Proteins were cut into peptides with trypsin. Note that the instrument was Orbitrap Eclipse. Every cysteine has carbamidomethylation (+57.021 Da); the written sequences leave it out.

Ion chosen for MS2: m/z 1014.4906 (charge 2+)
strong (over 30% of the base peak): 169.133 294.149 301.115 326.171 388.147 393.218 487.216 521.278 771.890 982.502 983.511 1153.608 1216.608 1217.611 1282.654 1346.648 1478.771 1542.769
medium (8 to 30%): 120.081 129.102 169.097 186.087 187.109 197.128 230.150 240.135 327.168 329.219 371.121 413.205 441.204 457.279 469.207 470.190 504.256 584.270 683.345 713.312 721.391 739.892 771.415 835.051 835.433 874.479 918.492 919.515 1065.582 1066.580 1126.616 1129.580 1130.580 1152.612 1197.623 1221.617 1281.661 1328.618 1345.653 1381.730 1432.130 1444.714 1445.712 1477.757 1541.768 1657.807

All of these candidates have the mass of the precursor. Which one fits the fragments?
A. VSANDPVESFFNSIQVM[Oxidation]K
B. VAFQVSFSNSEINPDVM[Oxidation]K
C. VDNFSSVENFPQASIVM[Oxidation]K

A, that is, VSANDPVESFFNSIQVM[Oxidation]K. Matched b and y ions: 15 for A, 2 for B and 2 for C.

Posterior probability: 99%
Fragment assignments: [(120.081, "imm F"), (129.102, "y1-H2O"), (169.097, "b2-H2O"), (187.109, "b2"), (230.150, "a3"), (240.135, "b3-H2O"), (294.149, "y2"), (301.115, "int. AND"), (326.171, "int. PVE"), (329.219, "y3-CH4SO"), (388.147, "int. SAND"), (393.218, "y3"), (413.205, "int. PVES"), (457.279, "y4-CH4SO"), (469.207, "b5-H2O"), (470.190, "b5-NH3"), (487.216, "b5"), (504.256, "y4-NH3"), (521.278, "y4"), (584.270, "b6"), (683.345, "b7"), (721.391, "y6"), (835.433, "y7"), (982.502, "y8"), (983.511, "y8 isotope"), (1065.582, "y9-CH4SO"), (1066.580, "y9-CH4SO isotope"), (1129.580, "y9"), (1130.580, "y9 isotope"), (1152.612, "y10-CH4SO"), (1216.608, "y10"), (1328.618, "y11-NH3"), (1345.653, "y11"), (1444.714, "y12"), (1445.712, "y12 isotope"), (1541.768, "y13")]